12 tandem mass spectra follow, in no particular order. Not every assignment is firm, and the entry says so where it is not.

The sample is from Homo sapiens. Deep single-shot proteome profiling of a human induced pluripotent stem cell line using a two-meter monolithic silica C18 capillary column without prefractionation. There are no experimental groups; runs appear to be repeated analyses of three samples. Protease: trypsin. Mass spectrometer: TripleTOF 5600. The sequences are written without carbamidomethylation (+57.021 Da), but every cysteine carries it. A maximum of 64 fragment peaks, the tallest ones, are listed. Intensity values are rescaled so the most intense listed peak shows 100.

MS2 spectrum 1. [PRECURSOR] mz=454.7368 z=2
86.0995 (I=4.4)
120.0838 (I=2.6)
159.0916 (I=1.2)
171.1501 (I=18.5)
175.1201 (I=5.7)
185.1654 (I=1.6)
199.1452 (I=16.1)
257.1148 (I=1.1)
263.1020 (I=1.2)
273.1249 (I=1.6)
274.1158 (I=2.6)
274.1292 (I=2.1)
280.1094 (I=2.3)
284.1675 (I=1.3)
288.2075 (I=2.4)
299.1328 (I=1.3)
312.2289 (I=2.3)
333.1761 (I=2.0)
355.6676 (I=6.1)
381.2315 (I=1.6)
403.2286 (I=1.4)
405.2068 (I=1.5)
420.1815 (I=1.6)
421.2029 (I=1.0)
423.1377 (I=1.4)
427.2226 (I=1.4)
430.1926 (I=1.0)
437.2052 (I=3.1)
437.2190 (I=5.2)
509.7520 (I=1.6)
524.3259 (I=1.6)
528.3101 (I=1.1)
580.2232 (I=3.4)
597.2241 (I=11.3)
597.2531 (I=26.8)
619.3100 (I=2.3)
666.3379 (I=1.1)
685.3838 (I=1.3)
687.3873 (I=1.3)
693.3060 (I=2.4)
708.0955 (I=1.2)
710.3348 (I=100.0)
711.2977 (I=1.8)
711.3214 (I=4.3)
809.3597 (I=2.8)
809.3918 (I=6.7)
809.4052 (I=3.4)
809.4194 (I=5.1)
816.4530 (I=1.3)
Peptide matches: {"VVLCFDR": "99%"}
Chemical formula: C40H65N11O11S | Intensity explained: 76% | Cleavages seen: 5 of 6
Interpreted peaks: 175.1201 y1, 437.2190 y3, 597.2531 y4, 299.1328 y4++, 710.3348 y5, 355.6676 y5++, 809.3918 y6, 405.2068 y6++, 199.1452 b2, 312.2289 b3, 273.1249 y2-NH3, 420.1815 y3-NH3, 580.2232 y4-NH3, 693.3060 y5-NH3, 171.1501 a2, 263.1020 int FD, 423.1377 int CFD, 86.0995 imm. L/I, 120.0838 imm. F

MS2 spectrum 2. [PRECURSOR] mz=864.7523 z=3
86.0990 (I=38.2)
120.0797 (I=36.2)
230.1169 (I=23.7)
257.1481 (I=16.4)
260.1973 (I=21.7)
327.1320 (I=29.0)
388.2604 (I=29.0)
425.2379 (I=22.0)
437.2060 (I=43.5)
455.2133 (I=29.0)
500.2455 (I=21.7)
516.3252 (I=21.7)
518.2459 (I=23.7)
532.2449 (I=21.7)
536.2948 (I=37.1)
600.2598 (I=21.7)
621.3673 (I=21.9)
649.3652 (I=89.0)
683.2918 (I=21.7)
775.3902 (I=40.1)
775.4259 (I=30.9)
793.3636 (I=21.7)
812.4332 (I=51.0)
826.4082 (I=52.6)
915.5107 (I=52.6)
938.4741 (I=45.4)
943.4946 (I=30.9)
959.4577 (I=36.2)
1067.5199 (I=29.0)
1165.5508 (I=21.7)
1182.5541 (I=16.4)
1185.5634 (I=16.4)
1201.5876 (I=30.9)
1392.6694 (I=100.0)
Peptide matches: {"KGFEVIYM[Oxidation]SEPIDEYCVQQLK": "90%"}
Chemical formula: C116H178N26O37S2 | Intensity explained: 33% | Cleavages seen: 7 of 20
Interpreted peaks: 260.1973 y2, 388.2604 y3, 775.4259 y6, 938.4741 y7, 1067.5199 y8, 1182.5541 y9, 1392.6694 y11, 455.2133 int EPID, 86.0990 imm. L/I, 120.0797 imm. F

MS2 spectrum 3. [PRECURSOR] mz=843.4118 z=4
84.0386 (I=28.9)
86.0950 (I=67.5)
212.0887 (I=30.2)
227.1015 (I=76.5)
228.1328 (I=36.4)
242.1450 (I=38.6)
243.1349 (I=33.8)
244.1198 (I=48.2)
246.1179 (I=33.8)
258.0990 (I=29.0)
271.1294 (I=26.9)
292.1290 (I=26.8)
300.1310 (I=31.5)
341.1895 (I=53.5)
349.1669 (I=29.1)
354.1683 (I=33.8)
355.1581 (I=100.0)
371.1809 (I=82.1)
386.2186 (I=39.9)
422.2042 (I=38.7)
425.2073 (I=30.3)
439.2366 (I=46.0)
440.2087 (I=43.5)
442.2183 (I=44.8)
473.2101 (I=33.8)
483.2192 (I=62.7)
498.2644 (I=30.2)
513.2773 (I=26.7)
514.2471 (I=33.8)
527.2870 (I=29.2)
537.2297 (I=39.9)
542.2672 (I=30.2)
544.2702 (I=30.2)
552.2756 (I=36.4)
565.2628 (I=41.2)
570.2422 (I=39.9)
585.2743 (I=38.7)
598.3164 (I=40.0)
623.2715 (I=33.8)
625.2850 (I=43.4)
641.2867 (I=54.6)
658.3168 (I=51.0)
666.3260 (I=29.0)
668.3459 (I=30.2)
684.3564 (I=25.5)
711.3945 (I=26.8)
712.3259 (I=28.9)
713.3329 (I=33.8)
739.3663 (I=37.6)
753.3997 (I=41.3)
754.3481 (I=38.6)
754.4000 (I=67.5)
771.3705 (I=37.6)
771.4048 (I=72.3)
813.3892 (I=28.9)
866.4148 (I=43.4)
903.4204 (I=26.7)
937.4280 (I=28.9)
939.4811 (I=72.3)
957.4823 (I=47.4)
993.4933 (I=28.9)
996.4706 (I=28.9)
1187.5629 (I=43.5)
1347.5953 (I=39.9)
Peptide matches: {"QVQTSGGLWTECIAQLSPEQQAAIQELLNSA": "60%", "something else": "40%"}
Interpreted peaks: 228.1328 b2, 544.2702 b5, 658.3168 b7, 771.4048 b8, 957.4823 b9, 1187.5629 b11, 1347.5953 b12, 439.2366 b4-H2O, 440.2087 b4-NH3, 641.2867 b7-NH3, 753.3997 b8-H2O, 939.4811 b9-H2O, 355.1581 int PEQ, 483.2192 int PEQQ, 86.0950 imm. L/I

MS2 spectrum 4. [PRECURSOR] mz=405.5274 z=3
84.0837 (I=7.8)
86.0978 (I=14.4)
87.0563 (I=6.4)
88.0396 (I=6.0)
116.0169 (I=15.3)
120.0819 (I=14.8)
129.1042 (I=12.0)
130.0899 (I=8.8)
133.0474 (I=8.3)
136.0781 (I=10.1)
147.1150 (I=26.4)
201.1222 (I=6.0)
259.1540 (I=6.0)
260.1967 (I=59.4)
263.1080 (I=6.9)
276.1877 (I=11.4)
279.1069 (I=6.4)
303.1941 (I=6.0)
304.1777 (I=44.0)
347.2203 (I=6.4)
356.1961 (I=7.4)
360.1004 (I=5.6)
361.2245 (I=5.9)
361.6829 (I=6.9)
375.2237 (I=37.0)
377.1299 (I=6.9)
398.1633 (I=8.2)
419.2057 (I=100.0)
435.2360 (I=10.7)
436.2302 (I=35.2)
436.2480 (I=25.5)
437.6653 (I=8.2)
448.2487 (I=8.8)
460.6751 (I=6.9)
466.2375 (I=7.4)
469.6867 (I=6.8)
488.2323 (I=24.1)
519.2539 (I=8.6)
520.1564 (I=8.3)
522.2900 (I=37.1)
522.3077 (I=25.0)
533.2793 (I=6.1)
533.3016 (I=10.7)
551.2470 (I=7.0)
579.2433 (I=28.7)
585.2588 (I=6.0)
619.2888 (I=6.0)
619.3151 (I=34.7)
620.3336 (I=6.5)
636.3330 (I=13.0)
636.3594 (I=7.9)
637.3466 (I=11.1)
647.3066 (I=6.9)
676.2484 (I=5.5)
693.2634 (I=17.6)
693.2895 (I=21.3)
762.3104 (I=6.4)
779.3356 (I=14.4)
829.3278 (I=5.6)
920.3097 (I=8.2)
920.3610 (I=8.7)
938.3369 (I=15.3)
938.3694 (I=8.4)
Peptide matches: {"RFDCNFDLK": "99%"}
Chemical formula: C53H79N15O16S | Intensity explained: 53% | Cleavages seen: 7 of 8
Interpreted peaks: 147.1150 y1, 260.1967 y2, 375.2237 y3, 522.2900 y4, 636.3330 y5, 304.1777 b2, 419.2057 b3, 579.2433 b4, 693.2895 b5, 129.1042 y1-H2O, 619.3151 y5-NH3, 779.3356 y6-NH3, 676.2484 b5-NH3, 938.3369 b7-NH3, 86.0978 imm. L/I, 87.0563 imm. N, 88.0396 imm. D, 120.0819 imm. F

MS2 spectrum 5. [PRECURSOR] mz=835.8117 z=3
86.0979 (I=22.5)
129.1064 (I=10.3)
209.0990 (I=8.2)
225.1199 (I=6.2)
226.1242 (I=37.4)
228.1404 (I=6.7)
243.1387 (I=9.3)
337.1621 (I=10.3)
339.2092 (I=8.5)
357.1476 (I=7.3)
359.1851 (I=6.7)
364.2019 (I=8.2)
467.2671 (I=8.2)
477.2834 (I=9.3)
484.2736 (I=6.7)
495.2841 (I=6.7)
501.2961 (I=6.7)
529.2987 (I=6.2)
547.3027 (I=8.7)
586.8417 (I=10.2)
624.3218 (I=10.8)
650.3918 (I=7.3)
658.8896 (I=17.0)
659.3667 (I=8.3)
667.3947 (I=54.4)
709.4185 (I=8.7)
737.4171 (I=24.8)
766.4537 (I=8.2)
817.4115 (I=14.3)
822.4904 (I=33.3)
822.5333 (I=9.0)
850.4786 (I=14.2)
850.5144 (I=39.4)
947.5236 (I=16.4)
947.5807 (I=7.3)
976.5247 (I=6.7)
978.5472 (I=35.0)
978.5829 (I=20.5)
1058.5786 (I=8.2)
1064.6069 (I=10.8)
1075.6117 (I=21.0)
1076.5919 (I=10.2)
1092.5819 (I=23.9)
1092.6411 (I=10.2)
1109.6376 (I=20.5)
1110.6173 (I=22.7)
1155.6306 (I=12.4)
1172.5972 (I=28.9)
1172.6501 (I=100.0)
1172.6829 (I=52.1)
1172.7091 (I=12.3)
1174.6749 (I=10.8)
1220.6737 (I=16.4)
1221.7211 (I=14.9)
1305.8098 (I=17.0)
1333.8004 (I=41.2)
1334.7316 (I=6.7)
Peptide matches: {"[Gln->pyro-Glu]-QRLLGWIQNKLPQLPITNFSR": "90%"}
Chemical formula: C116H185N33O29 | Intensity explained: 49% | Cleavages seen: 8 of 20
Interpreted peaks: 624.3218 y5, 947.5236 y8, 1172.6501 y10, 737.4171 b6, 850.4786 b7, 978.5472 b8, 1092.5819 b9, 1220.6737 b10, 1333.8004 b11, 667.3947 b11++, 817.4115 y7-NH3, 1058.5786 y9-NH3, 529.2987 y9-H2O++, 1155.6306 y10-NH3, 1110.6173 y19-H2O++, 364.2019 b3-NH3, 477.2834 b4-NH3, 658.8896 b11-NH3++, 709.4185 a6, 1064.6069 a9, 650.3918 int PQLPIT, 86.0979 imm. L/I

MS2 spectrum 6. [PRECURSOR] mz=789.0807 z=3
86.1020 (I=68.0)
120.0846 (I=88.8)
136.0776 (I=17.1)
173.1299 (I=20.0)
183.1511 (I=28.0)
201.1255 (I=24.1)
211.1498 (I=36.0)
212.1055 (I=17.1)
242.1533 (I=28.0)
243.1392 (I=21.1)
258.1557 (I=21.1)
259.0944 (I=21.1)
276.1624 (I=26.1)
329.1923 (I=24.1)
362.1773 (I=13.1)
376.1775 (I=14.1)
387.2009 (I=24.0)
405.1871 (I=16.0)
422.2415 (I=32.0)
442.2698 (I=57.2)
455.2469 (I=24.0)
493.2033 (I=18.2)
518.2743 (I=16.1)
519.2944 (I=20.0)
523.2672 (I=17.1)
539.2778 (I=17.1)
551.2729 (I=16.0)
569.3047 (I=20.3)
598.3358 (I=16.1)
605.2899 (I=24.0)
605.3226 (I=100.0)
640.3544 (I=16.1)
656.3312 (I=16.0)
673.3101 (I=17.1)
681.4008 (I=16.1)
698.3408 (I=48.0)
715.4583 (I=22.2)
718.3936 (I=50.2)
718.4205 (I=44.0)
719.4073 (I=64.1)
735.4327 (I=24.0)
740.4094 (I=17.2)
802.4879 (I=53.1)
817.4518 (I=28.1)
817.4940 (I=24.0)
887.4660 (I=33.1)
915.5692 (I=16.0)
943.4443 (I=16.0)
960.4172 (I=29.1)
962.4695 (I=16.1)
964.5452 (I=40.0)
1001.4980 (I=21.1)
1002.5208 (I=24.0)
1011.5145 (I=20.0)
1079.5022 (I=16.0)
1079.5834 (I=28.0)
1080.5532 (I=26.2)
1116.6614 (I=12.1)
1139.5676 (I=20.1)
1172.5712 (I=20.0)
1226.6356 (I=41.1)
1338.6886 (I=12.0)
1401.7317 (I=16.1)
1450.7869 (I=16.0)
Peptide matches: {"LSIQPLTQEEFDFVLSLEEK": "90%"}
Chemical formula: C108H169N23O36 | Intensity explained: 30% | Cleavages seen: 10 of 19
Interpreted peaks: 276.1624 y2, 518.2743 y4, 605.3226 y5, 718.3936 y6, 817.4518 y7, 964.5452 y8, 1079.5834 y9, 1226.6356 y10, 962.4695 y16++, 201.1255 b2, 442.2698 b4, 735.4327 b7-H2O, 173.1299 a2, 698.3408 int PLTQEE

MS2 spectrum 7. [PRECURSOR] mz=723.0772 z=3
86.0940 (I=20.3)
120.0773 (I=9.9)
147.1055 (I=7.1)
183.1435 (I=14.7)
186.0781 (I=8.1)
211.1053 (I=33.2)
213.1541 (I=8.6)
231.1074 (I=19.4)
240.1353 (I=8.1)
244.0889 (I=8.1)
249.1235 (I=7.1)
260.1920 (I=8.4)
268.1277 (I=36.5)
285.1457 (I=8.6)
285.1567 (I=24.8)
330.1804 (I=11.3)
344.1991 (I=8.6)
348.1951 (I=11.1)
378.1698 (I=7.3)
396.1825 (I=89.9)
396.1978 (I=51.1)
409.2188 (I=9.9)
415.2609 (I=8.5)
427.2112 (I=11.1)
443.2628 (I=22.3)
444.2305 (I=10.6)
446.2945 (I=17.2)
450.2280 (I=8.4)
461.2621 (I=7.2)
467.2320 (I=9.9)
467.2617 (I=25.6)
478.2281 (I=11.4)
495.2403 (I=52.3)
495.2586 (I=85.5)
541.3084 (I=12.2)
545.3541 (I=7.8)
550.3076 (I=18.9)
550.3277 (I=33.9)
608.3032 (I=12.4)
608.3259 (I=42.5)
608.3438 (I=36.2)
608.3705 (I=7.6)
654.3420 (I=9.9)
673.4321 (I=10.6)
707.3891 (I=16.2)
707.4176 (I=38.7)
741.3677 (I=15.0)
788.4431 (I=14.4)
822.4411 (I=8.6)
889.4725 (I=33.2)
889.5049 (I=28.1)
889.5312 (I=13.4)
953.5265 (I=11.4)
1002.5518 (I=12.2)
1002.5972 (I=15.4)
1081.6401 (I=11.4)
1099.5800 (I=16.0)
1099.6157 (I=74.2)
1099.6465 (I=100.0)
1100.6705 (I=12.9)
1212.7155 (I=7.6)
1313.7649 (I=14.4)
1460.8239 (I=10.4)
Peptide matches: {"SLLVNNIFVVSAAILFGFSR": "50%", "IVQIDAEKIRNVIQGTELK": "5%", "something else": "45%"}
More than one peptide fits the precursor and some of the fragments.
Interpreted peaks (first sequence): 409.2188 y3, 707.3891 y13++, 1099.6465 b10, 822.4411 y7-NH3, 1081.6401 b10-H2O, 86.0940 imm. L/I

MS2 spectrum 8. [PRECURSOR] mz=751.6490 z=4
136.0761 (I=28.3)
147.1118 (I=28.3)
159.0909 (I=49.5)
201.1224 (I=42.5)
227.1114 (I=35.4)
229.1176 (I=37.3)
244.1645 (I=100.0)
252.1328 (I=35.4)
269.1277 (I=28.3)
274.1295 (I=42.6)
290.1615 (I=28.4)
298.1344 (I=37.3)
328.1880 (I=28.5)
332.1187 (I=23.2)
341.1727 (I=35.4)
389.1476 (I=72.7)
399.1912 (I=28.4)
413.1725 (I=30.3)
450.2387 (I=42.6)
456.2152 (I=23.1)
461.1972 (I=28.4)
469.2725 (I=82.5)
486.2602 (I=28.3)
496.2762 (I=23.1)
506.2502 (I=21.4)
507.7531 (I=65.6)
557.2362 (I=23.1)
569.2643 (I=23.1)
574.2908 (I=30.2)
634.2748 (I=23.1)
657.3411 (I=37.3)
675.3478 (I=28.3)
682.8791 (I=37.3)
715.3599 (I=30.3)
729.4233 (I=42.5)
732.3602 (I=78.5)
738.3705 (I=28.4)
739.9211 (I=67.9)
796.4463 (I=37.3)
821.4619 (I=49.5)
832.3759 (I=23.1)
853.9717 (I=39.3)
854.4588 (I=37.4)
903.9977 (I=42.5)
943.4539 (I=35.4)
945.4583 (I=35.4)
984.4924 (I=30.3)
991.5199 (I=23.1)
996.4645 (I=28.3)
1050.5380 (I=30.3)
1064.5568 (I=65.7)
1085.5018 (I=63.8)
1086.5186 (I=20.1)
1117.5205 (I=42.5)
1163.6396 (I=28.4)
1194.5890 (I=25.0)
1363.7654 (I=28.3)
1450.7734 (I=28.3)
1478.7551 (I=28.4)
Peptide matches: {"TPESFLGPNAALVDLDSLVSRPGPTPPGAK": "90%"}
Chemical formula: C134H215N35O43 | Intensity explained: 30% | Cleavages seen: 10 of 29
Interpreted peaks: 147.1118 y1, 469.2725 y5, 821.4619 y9, 1163.6396 y12, 1363.7654 y14, 796.4463 y16++, 853.9717 y17++, 675.3478 b6, 732.3602 b7, 943.4539 b9, 201.1224 y2-NH3, 996.4645 b10-H2O, 252.1328 int PGP, 269.1277 int GPN, 328.1880 int LVD, 450.2387 int PGPTP, 574.2908 int PESFL

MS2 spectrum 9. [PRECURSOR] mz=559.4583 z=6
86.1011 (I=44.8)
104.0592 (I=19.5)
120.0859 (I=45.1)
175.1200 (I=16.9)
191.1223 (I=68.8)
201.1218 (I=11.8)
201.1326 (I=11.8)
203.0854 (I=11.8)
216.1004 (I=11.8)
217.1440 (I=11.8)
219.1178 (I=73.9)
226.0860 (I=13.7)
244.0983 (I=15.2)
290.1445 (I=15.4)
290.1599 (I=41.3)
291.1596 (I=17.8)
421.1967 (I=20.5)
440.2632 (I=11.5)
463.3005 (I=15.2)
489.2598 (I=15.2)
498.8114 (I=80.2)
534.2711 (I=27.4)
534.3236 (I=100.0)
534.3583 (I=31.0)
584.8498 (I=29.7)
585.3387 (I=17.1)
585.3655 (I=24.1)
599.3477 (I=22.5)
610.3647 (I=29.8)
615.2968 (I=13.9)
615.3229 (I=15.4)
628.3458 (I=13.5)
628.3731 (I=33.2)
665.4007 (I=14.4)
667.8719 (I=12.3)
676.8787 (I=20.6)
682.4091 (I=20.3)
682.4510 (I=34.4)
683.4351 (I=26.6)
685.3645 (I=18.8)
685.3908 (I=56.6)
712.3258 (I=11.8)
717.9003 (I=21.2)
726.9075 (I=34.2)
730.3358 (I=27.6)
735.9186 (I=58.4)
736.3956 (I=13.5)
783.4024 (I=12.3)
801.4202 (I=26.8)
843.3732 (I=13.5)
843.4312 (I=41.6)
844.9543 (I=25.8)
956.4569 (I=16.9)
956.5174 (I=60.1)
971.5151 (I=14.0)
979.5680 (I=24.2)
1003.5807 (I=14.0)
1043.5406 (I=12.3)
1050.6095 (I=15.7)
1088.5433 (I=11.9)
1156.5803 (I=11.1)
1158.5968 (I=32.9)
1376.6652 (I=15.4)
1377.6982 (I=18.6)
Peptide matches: {"AFAMIIDKLEEDISSSMTNSTAASRPPVTLR": "90%"}
Chemical formula: C143H239N39O49S2 | Intensity explained: 48% | Cleavages seen: 16 of 30
Interpreted peaks: 175.1200 y1, 585.3655 y5, 498.8114 y9++, 534.3236 y10++, 584.8498 y11++, 628.3731 y12++, 685.3908 y13++, 735.9186 y14++, 801.4202 y15++, 844.9543 y16++, 219.1178 b2, 290.1445 b3, 421.1967 b4, 534.2711 b5, 1003.5807 b9, 1376.6652 b12, 665.4007 y6-NH3, 979.5680 y9-NH3, 1050.6095 y10-NH3, 676.8787 y13-NH3++, 726.9075 y14-H2O++, 736.3956 b13-H2O++, 191.1223 a2

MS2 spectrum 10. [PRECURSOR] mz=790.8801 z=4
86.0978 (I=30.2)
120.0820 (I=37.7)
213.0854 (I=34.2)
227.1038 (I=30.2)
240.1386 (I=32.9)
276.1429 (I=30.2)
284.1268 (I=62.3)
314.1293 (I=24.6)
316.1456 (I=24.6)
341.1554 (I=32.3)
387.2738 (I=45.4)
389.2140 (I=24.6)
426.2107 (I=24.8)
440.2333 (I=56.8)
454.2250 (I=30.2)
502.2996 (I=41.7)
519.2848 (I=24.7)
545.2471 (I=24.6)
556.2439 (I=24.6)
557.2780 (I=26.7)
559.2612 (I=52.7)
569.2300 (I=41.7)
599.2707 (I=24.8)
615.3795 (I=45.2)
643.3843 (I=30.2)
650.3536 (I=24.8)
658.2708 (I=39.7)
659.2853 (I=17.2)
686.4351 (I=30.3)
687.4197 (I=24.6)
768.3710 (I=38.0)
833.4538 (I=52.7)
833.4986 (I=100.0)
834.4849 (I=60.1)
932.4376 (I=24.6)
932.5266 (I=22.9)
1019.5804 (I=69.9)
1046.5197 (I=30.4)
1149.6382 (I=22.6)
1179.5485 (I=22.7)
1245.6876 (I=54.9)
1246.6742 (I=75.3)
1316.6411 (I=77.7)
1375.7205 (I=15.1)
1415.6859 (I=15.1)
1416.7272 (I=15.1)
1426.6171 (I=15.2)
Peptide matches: {"EEAAWASSSAGNPADGLATEPESVFALDVLR": "60%", "something else": "40%"}
Interpreted peaks: 387.2738 y3, 502.2996 y4, 615.3795 y5, 833.4986 y7, 1019.5804 y9, 1245.6876 y11, 658.2708 b6, 569.2300 b5-H2O, 284.1268 int PAD, 86.0978 imm. L/I, 120.0820 imm. F

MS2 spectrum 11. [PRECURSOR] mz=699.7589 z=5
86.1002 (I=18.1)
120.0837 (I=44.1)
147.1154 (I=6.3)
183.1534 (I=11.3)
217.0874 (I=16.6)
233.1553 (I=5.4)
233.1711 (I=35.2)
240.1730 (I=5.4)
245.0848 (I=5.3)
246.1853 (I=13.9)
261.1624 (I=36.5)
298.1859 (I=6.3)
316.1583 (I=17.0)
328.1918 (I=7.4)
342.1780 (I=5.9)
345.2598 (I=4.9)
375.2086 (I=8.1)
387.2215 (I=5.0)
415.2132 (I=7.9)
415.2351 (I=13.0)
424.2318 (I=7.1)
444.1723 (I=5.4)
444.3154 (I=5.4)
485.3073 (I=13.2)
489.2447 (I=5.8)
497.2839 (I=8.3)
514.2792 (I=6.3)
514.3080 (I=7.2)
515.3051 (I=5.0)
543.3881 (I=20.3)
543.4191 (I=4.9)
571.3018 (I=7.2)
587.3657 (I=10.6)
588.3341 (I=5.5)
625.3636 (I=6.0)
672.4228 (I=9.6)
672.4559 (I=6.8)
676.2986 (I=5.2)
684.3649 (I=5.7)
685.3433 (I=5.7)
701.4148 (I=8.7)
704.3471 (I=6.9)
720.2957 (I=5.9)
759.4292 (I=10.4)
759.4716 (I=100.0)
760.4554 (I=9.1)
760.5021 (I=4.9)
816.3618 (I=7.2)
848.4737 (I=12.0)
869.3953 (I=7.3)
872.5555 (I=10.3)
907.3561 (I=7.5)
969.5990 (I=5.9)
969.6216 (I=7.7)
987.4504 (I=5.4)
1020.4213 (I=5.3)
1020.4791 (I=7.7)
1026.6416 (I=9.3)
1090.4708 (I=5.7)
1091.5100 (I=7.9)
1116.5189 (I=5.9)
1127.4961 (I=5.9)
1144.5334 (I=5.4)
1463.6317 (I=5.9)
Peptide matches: {"LFVGGLNFNTDEQALEDHFSSFGPISEVVVVK": "90%"}
Chemical formula: C160H240N38O50 | Intensity explained: 59% | Cleavages seen: 14 of 31
Interpreted peaks: 147.1154 y1, 246.1853 y2, 345.2598 y3, 444.3154 y4, 543.3881 y5, 672.4228 y6, 759.4716 y7, 872.5555 y8, 969.5990 y9, 485.3073 y9++, 1026.6416 y10, 261.1624 b2, 587.3657 b6, 701.4148 b7, 848.4737 b8, 684.3649 b7-NH3, 233.1711 a2, 328.1918 int EVV, 342.1780 int GGLN, 375.2086 int LNF, 415.2351 int FGPI, 625.3636 int PISEVV, 86.1002 imm. L/I, 120.0837 imm. F

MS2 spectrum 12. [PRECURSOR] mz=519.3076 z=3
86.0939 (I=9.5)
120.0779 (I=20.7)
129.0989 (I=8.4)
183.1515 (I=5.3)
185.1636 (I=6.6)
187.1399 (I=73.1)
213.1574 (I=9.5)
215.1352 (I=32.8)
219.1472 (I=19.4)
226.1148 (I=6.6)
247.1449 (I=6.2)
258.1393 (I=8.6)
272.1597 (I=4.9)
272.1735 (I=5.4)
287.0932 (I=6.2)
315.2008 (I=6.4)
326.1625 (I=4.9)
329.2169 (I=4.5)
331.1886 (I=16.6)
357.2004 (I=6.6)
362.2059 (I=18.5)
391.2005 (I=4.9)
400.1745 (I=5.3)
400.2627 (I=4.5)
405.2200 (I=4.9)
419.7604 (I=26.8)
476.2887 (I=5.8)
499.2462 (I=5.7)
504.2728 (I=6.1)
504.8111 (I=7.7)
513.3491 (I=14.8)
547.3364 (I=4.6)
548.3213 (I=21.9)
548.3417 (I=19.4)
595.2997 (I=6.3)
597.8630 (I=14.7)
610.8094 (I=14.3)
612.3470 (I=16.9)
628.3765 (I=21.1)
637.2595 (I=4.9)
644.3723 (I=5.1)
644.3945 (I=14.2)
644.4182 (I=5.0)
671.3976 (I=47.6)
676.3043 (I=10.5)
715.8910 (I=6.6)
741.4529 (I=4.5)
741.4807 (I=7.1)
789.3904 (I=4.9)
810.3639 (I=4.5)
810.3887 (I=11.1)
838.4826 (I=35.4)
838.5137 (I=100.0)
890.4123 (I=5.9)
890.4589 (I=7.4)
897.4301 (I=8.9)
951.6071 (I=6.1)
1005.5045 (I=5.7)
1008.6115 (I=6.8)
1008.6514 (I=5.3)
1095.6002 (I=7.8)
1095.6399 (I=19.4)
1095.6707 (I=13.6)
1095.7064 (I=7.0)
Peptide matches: {"TLFVSGLPLDIKPR": "99%"}
Chemical formula: C73H122N18O19 | Intensity explained: 49% | Cleavages seen: 11 of 13
Interpreted peaks: 272.1735 y2, 400.2627 y3, 513.3491 y4, 628.3765 y5, 741.4529 y6, 838.5137 y7, 419.7604 y7++, 951.6071 y8, 1008.6115 y9, 504.8111 y9++, 1095.6399 y10, 548.3213 y10++, 597.8630 y11++, 671.3976 y12++, 215.1352 b2, 362.2059 b3, 219.1472 int FV-CO, 247.1449 int FV, 86.0939 imm. L/I, 120.0779 imm. F